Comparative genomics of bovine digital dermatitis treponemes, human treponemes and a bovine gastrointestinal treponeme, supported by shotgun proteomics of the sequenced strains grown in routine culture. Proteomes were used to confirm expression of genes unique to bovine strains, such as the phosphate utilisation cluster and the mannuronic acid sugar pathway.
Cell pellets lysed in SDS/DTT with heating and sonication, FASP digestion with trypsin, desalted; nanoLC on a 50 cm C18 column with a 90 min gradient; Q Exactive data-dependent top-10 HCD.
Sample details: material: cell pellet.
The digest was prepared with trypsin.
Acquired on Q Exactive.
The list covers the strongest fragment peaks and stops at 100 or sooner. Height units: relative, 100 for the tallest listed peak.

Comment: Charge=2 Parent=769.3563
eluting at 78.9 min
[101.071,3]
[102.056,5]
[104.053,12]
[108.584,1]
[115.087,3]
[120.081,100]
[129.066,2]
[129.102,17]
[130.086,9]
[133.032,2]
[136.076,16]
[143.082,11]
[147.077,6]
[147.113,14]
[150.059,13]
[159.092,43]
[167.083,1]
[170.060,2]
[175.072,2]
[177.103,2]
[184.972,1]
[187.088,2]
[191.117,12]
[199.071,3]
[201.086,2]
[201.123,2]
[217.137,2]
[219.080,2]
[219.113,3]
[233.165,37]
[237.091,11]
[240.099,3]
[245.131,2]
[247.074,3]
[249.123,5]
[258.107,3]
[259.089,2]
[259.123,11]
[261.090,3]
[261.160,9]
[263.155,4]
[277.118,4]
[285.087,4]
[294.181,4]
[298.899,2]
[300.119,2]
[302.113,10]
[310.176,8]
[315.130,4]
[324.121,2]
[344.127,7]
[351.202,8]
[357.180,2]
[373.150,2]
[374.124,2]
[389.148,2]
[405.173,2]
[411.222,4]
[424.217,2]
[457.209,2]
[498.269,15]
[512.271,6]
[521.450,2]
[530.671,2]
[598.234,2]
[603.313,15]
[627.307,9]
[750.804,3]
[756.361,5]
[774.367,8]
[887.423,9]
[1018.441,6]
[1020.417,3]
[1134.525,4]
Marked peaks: 104.053: imm. M, 120.081: imm. F, 129.102: y1-H2O, 130.086: y1-NH3, 136.076: imm. Y, 147.113: y1, 159.092: imm. W, 191.117: a2, 217.137: int(ML-CO), 219.080: int(DM-CO), 219.113: b2, 233.165: int(LF-CO), 245.131: int(ML), 247.074: int(DM), 261.160: int(LF), 302.113: int(WD), 310.176: y2, 373.150: int(AWD), 411.222: y3, 512.271: y4, 756.361: y6-H2O, 774.367: y6
ID: FAWDMLFDTTYK (99%)
Mods: none
Precursor error: +1.4 ppm
Share of listed intensity explained: 59%
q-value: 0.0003
Measured neutral mass: 1536.698 Da
Stretches of unproven order: F1-A2, W3-L6, F7-D8